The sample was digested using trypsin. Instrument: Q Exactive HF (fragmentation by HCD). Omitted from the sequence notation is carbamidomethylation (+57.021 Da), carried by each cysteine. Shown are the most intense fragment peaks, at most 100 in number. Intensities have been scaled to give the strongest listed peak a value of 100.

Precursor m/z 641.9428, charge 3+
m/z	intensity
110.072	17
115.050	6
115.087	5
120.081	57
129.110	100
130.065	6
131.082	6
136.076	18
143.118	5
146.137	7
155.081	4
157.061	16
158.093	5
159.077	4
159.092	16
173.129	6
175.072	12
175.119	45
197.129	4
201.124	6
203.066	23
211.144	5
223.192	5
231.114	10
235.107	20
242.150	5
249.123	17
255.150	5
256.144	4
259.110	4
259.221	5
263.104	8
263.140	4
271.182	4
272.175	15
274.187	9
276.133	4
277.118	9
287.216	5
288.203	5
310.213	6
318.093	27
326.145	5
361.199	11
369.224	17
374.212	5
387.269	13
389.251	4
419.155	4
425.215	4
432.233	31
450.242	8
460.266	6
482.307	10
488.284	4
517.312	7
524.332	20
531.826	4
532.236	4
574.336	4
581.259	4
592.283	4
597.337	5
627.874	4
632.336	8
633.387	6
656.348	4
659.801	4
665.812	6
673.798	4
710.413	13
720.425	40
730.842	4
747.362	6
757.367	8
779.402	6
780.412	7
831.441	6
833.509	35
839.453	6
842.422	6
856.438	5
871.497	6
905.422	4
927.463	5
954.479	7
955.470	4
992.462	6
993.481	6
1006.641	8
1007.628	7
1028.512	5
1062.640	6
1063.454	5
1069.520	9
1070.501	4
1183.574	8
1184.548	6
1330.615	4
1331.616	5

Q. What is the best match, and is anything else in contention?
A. SDDFEFNDDEWHLVR
Estimated confidence: 0.99
Other possibilities: none in contention

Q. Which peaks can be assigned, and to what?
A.
imm H 110.072
imm F 120.081
y1-NH3 158.093
imm W 159.092
a2 175.072
y1 175.119
b2 203.066
y2 274.187
b3 318.093
y3 387.269
y4 524.332
y9++ 592.283
y10++ 665.812
y5 710.413
y6 839.453
y7 954.479
y10 1330.615
y10 iso1 1331.616